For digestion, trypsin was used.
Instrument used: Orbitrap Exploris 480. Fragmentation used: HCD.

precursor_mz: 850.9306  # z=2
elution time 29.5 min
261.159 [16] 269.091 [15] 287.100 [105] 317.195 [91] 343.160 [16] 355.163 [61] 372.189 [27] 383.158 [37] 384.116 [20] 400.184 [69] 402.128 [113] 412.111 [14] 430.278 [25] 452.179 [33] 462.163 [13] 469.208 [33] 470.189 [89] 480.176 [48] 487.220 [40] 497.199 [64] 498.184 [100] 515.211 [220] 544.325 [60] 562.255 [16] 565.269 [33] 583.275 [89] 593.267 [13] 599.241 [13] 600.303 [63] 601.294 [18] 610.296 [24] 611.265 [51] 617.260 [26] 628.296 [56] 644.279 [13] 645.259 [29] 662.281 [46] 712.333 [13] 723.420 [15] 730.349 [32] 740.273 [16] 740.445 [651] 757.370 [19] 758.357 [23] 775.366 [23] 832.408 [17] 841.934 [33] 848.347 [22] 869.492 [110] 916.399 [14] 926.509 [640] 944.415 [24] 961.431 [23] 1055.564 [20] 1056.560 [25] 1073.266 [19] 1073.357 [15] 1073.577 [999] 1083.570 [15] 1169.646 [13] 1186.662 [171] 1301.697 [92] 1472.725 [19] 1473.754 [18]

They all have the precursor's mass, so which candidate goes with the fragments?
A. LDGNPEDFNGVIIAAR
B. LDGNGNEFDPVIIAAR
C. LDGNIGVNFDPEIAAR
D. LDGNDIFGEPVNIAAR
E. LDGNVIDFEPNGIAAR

Best fit: D

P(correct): 0.99
Labelled peaks:
317.195 → y3
430.278 → y4
544.325 → y5
740.445 → y7
869.492 → y8
926.509 → y9
1073.577 → y10
1186.662 → y11
1301.697 → y12
400.184 → b4
515.211 → b5
628.296 → b6
775.366 → b7
961.431 → b9
723.420 → y7-NH3
1055.564 → y10-H2O
1056.560 → y10-NH3
1169.646 → y11-NH3
383.158 → b4-NH3
497.199 → b5-H2O
498.184 → b5-NH3
611.265 → b6-NH3
372.189 → a4
487.220 → a5
600.303 → a6
841.934 → precursor-H2O++
261.159 → int IF
287.100 → int DGN
343.160 → int NDI
402.128 → int DGND